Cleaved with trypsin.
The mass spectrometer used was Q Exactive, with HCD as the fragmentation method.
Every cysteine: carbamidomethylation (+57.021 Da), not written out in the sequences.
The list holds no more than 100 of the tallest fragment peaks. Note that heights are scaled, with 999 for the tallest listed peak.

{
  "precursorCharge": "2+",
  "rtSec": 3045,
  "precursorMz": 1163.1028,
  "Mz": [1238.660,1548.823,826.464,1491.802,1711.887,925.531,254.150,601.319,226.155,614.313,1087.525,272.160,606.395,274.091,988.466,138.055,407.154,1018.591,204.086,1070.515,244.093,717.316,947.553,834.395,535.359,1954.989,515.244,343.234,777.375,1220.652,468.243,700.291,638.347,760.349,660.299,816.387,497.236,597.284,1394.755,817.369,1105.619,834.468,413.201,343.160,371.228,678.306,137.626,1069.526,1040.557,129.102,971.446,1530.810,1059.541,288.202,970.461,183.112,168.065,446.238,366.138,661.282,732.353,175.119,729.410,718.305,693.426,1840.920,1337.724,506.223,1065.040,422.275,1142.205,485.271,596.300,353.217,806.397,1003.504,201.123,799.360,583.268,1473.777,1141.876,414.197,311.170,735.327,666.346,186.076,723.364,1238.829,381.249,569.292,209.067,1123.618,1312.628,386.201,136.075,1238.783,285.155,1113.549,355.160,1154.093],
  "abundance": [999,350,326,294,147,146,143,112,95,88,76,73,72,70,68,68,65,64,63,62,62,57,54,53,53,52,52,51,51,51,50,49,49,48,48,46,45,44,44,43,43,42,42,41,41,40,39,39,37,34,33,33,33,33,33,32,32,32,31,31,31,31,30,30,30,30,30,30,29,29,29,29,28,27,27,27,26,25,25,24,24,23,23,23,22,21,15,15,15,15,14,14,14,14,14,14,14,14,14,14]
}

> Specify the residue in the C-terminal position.
D (aspartate).

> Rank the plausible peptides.
- VTAVNEYGPGVPTDVPKPVLASD	secure

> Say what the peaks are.
136.075 [imm(Y)], 183.112 [b2-H2O], 201.123 [b2], 226.155 [internal PK], 244.093 [internal NE], 254.150 [b3-H2O], 272.160 [b3], 285.155 [internal AVN], 311.170 [internal GPGV], 343.160 [internal VNE], 343.234 [a4], 353.217 [b4-H2O], 371.228 [b4], 381.249 [internal PVLA], 386.201 [internal TAVN], 407.154 [internal NEY], 413.201 [internal VPTD], 414.197 [internal AVNE], 422.275 [internal VPKP], 468.243 [b5-NH3], 485.271 [b5], 506.223 [internal VNEY], 535.359 [internal PKPVL], 596.300 [b6-H2O], 597.284 [b6-NH3], 601.319 [y6], 606.395 [internal PKPVLA], 614.313 [b6], 638.347 [internal PTDVPK], 729.410 [y7], 760.349 [b7-NH3], 777.375 [b7], 806.397 [a8], 816.387 [b8-H2O], 817.369 [b8-NH3], 826.464 [y8], 834.395 [b8], 925.531 [y9], 970.461 [b10-H2O], 971.446 [b10-NH3], 988.466 [b10], 1040.557 [y10], 1069.526 [b11-H2O], 1070.515 [b11-NH3], 1154.093 [prec-H2O^2], 1220.652 [y12-H2O], 1238.660 [y12], 1337.724 [y13], 1394.755 [y14], 1473.777 [y15-H2O], 1491.802 [y15], 1530.810 [y16-H2O], 1548.823 [y16], 1711.887 [y17], 1840.920 [y18], 1954.989 [y19]

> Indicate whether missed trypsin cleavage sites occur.
None.

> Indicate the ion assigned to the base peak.
What appears at m/z 1238.660 is y12, namely the last 12 residues (PTDVPKPVLASD), charge 1+.

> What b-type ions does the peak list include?
b2, b3, b4, b5, b6, b7, b8 and b10.

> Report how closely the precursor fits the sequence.
Expected m/z 1163.1023; deviation +0.5 ppm.